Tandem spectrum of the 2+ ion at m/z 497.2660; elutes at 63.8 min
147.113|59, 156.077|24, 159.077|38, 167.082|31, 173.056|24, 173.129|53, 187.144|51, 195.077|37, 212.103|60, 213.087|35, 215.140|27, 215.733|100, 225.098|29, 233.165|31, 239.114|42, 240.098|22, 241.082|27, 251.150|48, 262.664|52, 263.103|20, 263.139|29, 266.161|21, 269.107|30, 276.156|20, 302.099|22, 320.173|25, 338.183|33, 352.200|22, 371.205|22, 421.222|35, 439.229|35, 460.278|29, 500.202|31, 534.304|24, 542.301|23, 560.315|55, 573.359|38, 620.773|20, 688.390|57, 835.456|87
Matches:
1. SAFDIALEK, probability 99%
Formula: C45H72N10O15
Cleavages seen: 6 of 8
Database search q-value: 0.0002
Protein's organism: Bos taurus
Matched peaks: y1 = 147.11, y2 = 276.16, y4 = 460.28, y5 = 573.36, y6 = 688.39, y7 = 835.46, b2 = 159.08

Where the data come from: Species of origin: Bos taurus. The sample: material: testes parenchyma. Proteins were proteolysed with trypsin. The mass spectrometer used was Q Exactive, with HCD as the fragmentation method.